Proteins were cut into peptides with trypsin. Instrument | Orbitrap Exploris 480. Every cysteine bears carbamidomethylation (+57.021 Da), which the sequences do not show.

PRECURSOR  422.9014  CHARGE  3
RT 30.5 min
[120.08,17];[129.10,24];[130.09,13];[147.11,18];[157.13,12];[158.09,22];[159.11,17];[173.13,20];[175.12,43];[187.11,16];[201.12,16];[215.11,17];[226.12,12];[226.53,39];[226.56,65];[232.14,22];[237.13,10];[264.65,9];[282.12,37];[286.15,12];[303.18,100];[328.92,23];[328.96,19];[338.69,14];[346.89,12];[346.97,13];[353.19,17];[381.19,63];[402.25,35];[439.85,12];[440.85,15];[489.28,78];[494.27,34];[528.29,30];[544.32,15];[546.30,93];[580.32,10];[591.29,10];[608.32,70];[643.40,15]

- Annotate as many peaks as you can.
  y1-17: 158.09
SV-28 internal: 159.11
y1: 175.12
SV internal: 187.11
y2-17: 215.11
y2: 232.14
HV internal: 237.13
y6-18^2: 264.65
b3: 282.12
y3-17: 286.15
y3: 303.18
a4: 353.19
b4: 381.19
y4: 402.25
y5: 489.28
b5: 494.27
y6-18: 528.29
y6: 546.30
a6: 580.32
b6-17: 591.29
b6: 608.32

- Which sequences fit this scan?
  SGHVINLGSVAGR
Posterior probability: 99%

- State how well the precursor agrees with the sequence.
  The expected m/z is 422.9020, making the error -1.3 ppm.

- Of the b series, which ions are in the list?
  b3, b4, b5 and b6.